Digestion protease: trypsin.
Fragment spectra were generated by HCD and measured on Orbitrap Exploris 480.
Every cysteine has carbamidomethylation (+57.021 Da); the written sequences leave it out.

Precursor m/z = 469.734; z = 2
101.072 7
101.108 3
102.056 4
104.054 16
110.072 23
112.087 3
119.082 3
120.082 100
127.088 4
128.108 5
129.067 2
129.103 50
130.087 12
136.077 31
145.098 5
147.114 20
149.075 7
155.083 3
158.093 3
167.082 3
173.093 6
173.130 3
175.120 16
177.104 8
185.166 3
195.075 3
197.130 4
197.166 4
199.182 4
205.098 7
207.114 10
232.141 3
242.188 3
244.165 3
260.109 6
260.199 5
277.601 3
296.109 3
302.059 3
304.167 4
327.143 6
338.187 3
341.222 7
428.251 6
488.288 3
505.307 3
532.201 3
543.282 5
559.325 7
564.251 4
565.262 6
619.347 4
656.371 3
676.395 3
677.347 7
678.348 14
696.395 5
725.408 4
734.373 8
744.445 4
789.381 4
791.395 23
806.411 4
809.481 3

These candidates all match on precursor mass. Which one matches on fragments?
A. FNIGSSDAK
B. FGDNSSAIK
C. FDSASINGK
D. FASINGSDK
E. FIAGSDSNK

Candidate B: FGDNSSAIK. b and y ions matched to peaks: 4 for A, 7 for B, 2 for C, 2 for D and 2 for E.

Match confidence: almost certain, 99%
What each peak is: 101.108 [K immonium], 120.082 [F immonium], 129.103 [y1-H2O+], 130.087 [y1-NH3+], 147.114 [y1+], 177.104 [a2+], 205.098 [b2+], 242.188 [y2-H2O+], 260.199 [y2+], 505.307 [y5+], 619.347 [y6+], 734.373 [y7+], 791.395 [y8+]